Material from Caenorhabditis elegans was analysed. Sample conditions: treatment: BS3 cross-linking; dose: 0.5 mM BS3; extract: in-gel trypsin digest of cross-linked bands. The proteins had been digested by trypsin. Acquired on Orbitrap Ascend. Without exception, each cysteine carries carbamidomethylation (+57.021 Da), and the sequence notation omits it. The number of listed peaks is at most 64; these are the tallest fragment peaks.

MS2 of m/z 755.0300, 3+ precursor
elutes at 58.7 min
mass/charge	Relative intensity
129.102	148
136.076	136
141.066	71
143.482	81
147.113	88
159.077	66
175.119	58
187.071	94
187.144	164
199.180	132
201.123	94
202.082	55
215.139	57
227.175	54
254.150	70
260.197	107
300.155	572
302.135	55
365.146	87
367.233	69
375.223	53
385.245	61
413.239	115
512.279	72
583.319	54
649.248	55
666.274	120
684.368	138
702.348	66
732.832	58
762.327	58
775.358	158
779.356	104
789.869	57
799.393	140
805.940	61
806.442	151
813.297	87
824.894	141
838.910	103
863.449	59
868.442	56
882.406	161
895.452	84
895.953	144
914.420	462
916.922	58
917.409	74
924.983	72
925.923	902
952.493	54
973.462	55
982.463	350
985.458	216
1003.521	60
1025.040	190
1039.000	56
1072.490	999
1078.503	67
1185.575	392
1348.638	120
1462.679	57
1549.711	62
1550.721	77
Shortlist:
#1 ADLLSDVSNYISADDTAHDLK	99%
Precursor mass error: +1.3 ppm
Source protein: Condensin complex subunit dpy-26 (dpy-26, G5EGE9)
Protein positions: 235-255
Measured neutral mass: 2262.068 Da
Annotation: {"129.102": "y1-H2O", "136.076": "imm Y", "147.113": "y1", "159.077": "a2", "187.071": "b2", "199.180": "LL-CO internal", "201.123": "LS internal", "202.082": "SN internal", "227.175": "LL internal", "260.197": "y2", "300.155": "b3", "302.135": "SDV internal", "365.146": "SNY internal", "375.223": "y3", "385.245": "a4", "413.239": "b4", "512.279": "y4", "583.319": "y5", "684.368": "y6", "775.358": "y14++", "799.393": "y7", "824.894": "y15++", "882.406": "y16++", "914.420": "y8", "916.922": "y17-H2O++", "917.409": "y17-NH3++", "925.923": "y17++", "973.462": "y18-H2O++", "982.463": "y18++", "985.458": "y9", "1039.000": "y19++", "1072.490": "y10", "1078.503": "b10", "1185.575": "y11", "1348.638": "y12", "1462.679": "y13", "1549.711": "y14", "1550.721": "y14 13C"}